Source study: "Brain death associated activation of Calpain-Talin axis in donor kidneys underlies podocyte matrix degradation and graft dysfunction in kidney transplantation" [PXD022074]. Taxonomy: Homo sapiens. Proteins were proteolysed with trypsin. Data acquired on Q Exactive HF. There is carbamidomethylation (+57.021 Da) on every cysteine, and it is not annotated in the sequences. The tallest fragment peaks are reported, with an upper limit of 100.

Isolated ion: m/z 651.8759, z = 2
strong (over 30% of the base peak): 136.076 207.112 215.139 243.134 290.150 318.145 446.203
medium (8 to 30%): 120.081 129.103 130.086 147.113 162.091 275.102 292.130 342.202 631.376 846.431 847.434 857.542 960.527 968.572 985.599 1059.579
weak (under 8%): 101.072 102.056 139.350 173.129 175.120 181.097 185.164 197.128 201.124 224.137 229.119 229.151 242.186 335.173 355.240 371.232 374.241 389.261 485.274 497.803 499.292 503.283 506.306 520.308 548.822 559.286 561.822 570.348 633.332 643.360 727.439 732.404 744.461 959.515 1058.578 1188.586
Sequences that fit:
1. [+26.0157]-YQQLIKENLK (85%)
2. something unlisted (15%)
Calculated mass: 1301.7343 Da
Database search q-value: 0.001
Observed mass: 1301.737 Da
Peak assignments: 101.072 imm. Q; 102.056 imm. E; 129.103 y(1)-H2O; 130.086 y(1)-NH3; 136.076 imm. Y; 147.113 y(1); 162.091 a(1); 242.186 y(2)-H2O; 290.150 a(2); 318.145 b(2); 371.232 internal-IKE; 374.241 y(3); 446.203 b(3); 485.274 y(4)-H2O; 503.283 y(4); 548.822 y(9)-NH3²⁺; 559.286 b(4); 631.376 y(5); 643.360 precursor-NH3²⁺; 727.439 y(6)-NH3; 744.461 y(6); 857.542 y(7); 968.572 y(8)-NH3; 985.599 y(8)